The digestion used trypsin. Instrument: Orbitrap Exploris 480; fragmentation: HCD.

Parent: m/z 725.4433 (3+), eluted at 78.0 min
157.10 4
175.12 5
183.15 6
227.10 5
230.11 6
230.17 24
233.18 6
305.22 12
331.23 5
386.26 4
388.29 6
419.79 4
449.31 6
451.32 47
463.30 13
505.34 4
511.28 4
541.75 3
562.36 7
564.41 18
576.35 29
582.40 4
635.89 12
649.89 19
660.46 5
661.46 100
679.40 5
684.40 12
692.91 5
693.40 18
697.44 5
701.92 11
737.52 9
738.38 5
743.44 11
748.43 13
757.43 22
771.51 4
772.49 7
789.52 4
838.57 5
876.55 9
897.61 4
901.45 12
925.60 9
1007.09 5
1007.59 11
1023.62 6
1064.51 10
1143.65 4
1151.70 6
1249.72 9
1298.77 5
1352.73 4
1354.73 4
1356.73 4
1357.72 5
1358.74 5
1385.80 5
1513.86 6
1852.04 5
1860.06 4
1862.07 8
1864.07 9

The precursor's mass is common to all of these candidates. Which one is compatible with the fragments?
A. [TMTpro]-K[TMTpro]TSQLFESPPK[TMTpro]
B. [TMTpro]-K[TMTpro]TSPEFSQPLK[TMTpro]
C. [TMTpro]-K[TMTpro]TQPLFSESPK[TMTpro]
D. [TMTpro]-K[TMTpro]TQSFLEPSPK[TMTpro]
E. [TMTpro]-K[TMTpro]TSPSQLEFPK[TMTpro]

B fits best. A count of matched b and y ions gives 7 for A, 21 for B, 4 for C, 4 for D and 7 for E.

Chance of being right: 0.99
Interpreted peaks:
  227.10 internal PE
  305.22 whole tag
  331.23 y3^2
  419.79 b2^2
  451.32 y1
  463.30 b3^2
  564.41 y2
  576.35 b5^2
  649.89 b6^2
  661.46 y3
  684.40 b7-H2O^2
  693.40 b7^2
  737.52 b1
  748.43 b8-H2O^2
  757.43 b8^2
  772.49 y4-NH3
  789.52 y4
  838.57 b2
  876.55 y5
  897.61 a3
  925.60 b3
  1023.62 y6
  1151.70 b5
  1249.72 y8
  1298.77 b6
  1385.80 b7
  1513.86 b8